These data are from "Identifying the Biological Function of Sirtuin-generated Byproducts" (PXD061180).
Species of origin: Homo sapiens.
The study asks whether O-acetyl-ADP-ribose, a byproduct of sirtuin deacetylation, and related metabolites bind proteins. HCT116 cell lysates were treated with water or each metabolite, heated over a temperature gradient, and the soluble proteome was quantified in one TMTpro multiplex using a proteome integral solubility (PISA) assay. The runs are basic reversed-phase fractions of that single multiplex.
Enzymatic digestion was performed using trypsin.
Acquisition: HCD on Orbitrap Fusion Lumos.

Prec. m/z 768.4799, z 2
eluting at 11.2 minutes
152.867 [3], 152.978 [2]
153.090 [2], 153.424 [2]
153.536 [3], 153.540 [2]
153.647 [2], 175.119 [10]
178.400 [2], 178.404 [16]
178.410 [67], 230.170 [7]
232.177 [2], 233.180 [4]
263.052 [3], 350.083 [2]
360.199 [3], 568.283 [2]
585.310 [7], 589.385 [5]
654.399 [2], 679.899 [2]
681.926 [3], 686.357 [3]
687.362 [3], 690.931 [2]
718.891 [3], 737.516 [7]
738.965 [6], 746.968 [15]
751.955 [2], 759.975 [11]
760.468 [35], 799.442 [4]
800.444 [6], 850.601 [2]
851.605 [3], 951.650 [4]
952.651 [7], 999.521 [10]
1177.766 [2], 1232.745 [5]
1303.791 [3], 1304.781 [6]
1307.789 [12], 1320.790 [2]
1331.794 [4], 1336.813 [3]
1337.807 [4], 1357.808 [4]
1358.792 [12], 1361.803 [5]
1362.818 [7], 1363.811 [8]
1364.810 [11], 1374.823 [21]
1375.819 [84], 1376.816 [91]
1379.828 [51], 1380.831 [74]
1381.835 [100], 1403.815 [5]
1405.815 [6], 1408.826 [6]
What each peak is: 175.119: y1 | 360.199: y3 | 568.283: y5-17 | 585.310: y5 | 686.357: y6 | 737.516: b1 | 799.442: y7 | 850.601: b2 | 951.650: b3
Shortlist:
1. [+304.2071]-K[+304.2071]LTPQGQR - 90%
Molecular formula: C55[13C]14H120N16[15N]4O18; Monoisotopic mass: 1534.9441 Da; Protein's organism: Homo sapiens